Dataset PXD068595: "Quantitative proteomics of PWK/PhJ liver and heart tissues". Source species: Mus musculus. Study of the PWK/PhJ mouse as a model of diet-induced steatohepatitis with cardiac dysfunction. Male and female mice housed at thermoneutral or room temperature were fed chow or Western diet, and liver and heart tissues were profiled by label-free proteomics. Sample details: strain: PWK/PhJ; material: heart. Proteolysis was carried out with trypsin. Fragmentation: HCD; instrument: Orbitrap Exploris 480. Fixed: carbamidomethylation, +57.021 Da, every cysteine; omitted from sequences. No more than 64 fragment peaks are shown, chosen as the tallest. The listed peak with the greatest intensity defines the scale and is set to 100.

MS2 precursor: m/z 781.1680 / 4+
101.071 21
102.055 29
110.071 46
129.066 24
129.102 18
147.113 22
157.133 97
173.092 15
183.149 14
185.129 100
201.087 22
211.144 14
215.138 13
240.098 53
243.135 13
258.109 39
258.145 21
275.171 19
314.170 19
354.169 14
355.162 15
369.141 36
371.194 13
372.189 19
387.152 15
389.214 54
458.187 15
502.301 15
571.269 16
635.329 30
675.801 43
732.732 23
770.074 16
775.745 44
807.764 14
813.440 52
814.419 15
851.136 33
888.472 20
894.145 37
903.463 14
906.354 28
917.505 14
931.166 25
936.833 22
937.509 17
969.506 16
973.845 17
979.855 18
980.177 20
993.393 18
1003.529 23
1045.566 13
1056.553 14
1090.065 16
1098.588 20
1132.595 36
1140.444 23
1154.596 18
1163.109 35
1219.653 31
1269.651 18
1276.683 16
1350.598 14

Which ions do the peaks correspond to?
y1+ = 147.113 | y2+ = 275.171 | y3+ = 389.214 | y4+ = 502.301 | y8+ = 917.505 | y9+ = 1045.566 | y10+ = 1132.595 | y11+ = 1269.651 | y11++ = 635.329 | y19++ = 1098.588 | y19+++ = 732.732 | y20++ = 1163.109 | y20+++ = 775.745 | y21++ = 1219.653 | y21+++ = 813.440 | y22+++ = 851.136 | y23+++ = 894.145 | y24+++ = 936.833 | y25+++ = 979.855 | y26+++ = 1003.529 | b2+ = 185.129 | b3+ = 314.170 | b5+ = 571.269 | y1-H2O+ = 129.102 | y2-NH3+ = 258.145 | y3-NH3+ = 372.189 | y4-NH3++ = 243.135 | y19-NH3++ = 1090.065 | y20-NH3++ = 1154.596 | a2+ = 157.133 | internal AE-CO = 173.092 | internal AE = 201.087 | internal EQ-H2O = 240.098 | internal EQ = 258.109 | internal EQE-H2O = 369.141 | internal QEL = 371.194 | internal EQE = 387.152 | internal AEQE = 458.187 | imm(Q) = 101.071 | imm(E) = 102.055 | imm(H) = 110.071

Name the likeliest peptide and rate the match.
LAEQELIETSERVQLLHSQNTSLINQK (prob. 99%)

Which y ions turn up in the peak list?
y1, y2, y3, y4, y8, y9, y10, y11, y19, y20, y21, y22, y23, y24, y25 and y26.

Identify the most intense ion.
m/z 185.129 = b2+; the first 2 residues (LA), charge 1+.

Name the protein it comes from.
Myosin-6 (Myh6, Q02566), residues 1703 to 1729; the same sequence is also encoded elsewhere (other genes: 1).

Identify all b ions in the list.
b2, b3 and b5.